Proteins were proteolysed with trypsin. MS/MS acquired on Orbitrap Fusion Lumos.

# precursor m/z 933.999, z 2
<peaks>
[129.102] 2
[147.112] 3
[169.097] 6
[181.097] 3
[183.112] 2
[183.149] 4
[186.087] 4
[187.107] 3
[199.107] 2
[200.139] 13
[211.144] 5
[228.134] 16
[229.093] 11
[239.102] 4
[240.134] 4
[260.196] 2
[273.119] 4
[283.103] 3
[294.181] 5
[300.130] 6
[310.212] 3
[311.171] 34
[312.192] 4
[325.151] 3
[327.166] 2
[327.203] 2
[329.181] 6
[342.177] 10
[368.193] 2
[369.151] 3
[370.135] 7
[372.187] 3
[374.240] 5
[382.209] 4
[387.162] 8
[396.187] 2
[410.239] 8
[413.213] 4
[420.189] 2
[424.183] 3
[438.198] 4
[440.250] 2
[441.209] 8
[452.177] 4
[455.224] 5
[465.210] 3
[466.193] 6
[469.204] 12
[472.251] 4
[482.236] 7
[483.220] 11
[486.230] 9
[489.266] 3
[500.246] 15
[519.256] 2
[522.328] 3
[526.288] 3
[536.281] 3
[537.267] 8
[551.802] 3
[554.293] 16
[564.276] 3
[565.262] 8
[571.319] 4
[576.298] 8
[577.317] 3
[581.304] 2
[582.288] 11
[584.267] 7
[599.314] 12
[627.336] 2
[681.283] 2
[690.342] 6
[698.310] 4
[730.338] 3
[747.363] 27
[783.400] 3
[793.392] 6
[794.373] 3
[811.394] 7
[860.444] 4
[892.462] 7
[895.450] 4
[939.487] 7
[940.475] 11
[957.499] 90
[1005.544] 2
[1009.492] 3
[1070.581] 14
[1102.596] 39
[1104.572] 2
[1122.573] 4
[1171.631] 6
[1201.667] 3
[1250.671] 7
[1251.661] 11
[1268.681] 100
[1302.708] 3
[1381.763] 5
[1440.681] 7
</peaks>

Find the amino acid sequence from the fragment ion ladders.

For precursor m/z 933.999 and charge 2+: neutral mass 1865.983 Da.

In the y series, reading runs from the C-terminus and begins at water plus a proton (19.018):
y1 147.112: +128.094 = K
y2 260.196: +113.084 = L/I
y3 374.240: +114.044 = N
y4 489.266: +115.026 = D
y5 576.298: +87.032 = S
y6 690.342: +114.044 = N
y7 747.363: +57.021 = G
y8 860.444: +113.081 = L/I
y9 957.499: +97.055 = P
y10 1070.581: +113.082 = L/I
y11 1171.631: +101.050 = T
y12 1268.681: +97.050 = P
y13 1381.763: +113.082 = L/I
The whole peptide (MH+) lies 485.23 above the last y ion, matching a stretch of undetermined residues

Series: b; read from: N-terminus; start: a proton (1.007):
b2 187.107: +186.100 = possibly S + V
b4 372.187: +185.080 = possibly A + N, or G + Q
b5 486.230: +114.043 = N
b6 599.314: +113.084 = L/I

Putting the steps together: <gap 186.100><gap 185.080>NLPTLPLGNSDNLK. This is not a full sequence. L = Leu or Ile.

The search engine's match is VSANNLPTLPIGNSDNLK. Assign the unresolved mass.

VS accounts for the 186.100 gap (calc. 186.100).
AN accounts for the 185.080 gap (calc. 185.080).
Peptide mass: 1865.985 Da (calculated).

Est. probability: 99%
Explained peaks:
129.10: y_1-H2O+
147.11: y_1+
169.10: b_2-H2O+
181.10: internal PT-H2O
183.15: internal LP-CO
186.09: internal AN
187.11: b_2+
199.11: internal PT
200.14: internal NL-CO
211.14: internal LP
228.13: internal NL
229.09: internal NN
240.13: b_3-H2O+
260.20: y_2+
273.12: internal SAN
294.18: internal LPT-H2O
300.13: internal ANN
312.19: internal LPT
342.18: internal NNL
372.19: b_4+
374.24: y_3+
382.21: internal PIGN
387.16: internal SANN
413.21: internal ANNL
469.20: b_5-NH3+
486.23: b_5+
489.27: y_4+
522.33: internal PTLPI
571.32: a_6+
576.30: y_5+
577.32: y_11-H2O++
581.30: b_6-H2O+
582.29: b_6-NH3+
584.27: internal PIGNSD
599.31: b_6+
690.34: y_6+
730.34: y_7-NH3+
747.36: y_7+
860.44: y_8+
939.49: y_9-H2O+
940.48: y_9-NH3+
957.50: y_9+
1070.58: y_10+
1171.63: y_11+
1250.67: y_12-H2O+
1251.66: y_12-NH3+
1268.68: y_12+
1381.76: y_13+